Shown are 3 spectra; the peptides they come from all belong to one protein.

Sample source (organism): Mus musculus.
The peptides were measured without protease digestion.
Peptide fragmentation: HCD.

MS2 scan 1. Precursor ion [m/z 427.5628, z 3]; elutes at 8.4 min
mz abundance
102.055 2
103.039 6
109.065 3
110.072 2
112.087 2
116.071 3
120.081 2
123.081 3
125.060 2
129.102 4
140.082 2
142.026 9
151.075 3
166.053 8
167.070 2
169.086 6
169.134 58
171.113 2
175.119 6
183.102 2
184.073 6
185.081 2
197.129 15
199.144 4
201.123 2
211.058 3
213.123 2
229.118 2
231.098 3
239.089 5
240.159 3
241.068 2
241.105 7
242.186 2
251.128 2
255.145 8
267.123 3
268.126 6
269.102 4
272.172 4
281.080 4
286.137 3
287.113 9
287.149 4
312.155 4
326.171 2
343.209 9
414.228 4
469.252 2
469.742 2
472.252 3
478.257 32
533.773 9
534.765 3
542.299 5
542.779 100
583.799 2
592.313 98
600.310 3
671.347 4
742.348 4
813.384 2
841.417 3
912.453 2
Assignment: PVEQRAQEAPR
Conf.: 99%
Peaks accounted for: 175.119 y_1, 272.172 y_2, 343.209 y_3, 472.252 y_4, 600.310 y_5, 671.347 y_6, 414.228 y_7^2, 478.257 y_8^2, 542.779 y_9^2, 592.313 y_10^2, 197.129 b_2, 326.171 b_3, 469.742 b_8^2, 255.145 y_2-NH3, 469.252 y_8-H2O^2, 533.773 y_9-H2O^2, 583.799 y_10-NH3^2, 169.134 a_2, 201.123 int. VE-CO, 229.118 int. VE, 102.055 Imm-E, 112.087 Imm-R-NH3

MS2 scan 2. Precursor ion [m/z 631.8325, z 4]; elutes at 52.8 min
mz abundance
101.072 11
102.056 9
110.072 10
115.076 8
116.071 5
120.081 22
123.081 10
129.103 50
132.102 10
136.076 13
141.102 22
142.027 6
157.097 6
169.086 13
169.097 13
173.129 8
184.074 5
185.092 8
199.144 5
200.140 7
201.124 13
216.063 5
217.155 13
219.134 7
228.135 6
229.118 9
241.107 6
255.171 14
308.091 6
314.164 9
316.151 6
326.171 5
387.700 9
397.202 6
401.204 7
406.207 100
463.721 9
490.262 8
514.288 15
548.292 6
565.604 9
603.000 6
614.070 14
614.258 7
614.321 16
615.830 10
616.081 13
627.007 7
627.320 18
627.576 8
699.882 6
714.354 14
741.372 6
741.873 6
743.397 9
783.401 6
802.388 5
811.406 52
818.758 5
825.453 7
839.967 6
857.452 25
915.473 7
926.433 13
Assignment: APSGRM[Oxidation]SVLKNLQSLDPSHRISD
Conf.: 99%
Peaks accounted for: 490.262 y_4, 627.320 y_5, 314.164 y_5^2, 714.354 y_6, 811.406 y_7, 406.207 y_7^2, 926.433 y_8, 463.721 y_8^2, 741.372 y_13^2, 614.070 y_22^4, 169.097 b_2, 802.388 b_8, 915.473 b_9, 699.882 b_13^2, 743.397 b_14^2, 857.452 b_16^2, 316.151 y_3-H2O, 397.202 y_7-H2O^2, 141.102 a_2, 228.135 a_3, 615.830 parent-CH4SO^4, 627.576 parent-NH3^4, 157.097 int. PS-CO, 173.129 int. SL-CO, 185.092 int. PS, 201.124 int. SL, 229.118 int. LD, 326.171 int. LDP, 101.072 Imm-Q, 110.072 Imm-H, 614.321 y_22^4+i, 616.081 parent-CH4SO^4+i, 741.873 y_13^2+i

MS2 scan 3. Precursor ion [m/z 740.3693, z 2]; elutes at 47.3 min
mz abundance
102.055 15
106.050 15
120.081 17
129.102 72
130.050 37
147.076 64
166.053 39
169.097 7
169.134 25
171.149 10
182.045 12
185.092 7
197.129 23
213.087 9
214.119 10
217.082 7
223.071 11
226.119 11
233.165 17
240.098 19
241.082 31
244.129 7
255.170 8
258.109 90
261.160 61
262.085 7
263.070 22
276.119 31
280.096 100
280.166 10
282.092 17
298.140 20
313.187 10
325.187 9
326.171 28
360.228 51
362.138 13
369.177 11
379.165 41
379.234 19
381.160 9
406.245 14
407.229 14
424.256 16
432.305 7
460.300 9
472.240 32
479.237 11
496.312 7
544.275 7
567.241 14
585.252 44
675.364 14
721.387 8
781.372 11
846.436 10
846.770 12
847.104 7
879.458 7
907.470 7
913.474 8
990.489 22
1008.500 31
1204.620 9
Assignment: QPVVPAEATDPVEQ
Conf.: 90%
Peaks accounted for: 147.076 y_1, 276.119 y_2, 472.240 y_4, 226.119 b_2, 325.187 b_3, 424.256 b_4, 721.387 b_7, 1008.500 b_10, 1204.620 b_12, 130.050 y_1-NH3, 258.109 y_2-H2O, 406.245 b_4-H2O, 407.229 b_4-NH3, 990.489 b_10-H2O, 298.140 int. PAE, 326.171 int. PVE, 369.177 int. PAEA, 585.252 int. PAEATD, 102.055 Imm-E

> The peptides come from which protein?
Cholecystokinin (Cck, P09240).

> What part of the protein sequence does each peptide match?
QPVVPAEATDPVEQ (21-34), PVEQRAQEAPR (31-41), APSGRMSVLKNLQSLDPSHRISD (72-94).

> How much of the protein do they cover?
Coverage = 44/115 residues = 38%.